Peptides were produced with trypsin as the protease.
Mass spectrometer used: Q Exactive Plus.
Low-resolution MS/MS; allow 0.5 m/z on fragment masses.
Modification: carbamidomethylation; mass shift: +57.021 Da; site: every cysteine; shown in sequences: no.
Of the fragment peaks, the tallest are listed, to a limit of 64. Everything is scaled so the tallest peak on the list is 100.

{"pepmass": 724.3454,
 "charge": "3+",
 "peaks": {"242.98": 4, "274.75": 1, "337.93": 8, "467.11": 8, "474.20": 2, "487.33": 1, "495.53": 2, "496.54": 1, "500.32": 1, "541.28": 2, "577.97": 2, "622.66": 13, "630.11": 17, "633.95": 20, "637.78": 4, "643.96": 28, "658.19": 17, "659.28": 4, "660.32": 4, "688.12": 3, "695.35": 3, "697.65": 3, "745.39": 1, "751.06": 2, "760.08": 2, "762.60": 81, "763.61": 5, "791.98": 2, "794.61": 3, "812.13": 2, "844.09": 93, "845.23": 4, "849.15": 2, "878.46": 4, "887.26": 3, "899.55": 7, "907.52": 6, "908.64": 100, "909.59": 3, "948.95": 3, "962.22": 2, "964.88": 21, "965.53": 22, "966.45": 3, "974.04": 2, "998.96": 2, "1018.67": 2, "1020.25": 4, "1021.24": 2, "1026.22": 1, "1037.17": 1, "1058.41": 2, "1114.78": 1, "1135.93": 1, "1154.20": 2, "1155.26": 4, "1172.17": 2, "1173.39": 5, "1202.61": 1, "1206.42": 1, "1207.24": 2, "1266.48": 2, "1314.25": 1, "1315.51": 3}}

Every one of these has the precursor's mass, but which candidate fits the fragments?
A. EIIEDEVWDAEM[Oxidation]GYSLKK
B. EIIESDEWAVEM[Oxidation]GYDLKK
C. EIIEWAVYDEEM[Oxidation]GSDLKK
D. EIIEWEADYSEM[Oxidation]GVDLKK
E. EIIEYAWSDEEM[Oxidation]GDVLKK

E, i.e. EIIEYAWSDEEM[Oxidation]GDVLKK.

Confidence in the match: 0.99
Ion assignments:
y(11): 1266.48
y(11)++: 633.95
y(13)++: 762.60
y(14)++: 844.09
y(15)++: 908.64
y(16)++: 964.88
y(16)+++: 643.96
b(16)++: 948.95
y(15)-H2O++: 899.55
b(4)-H2O: 467.11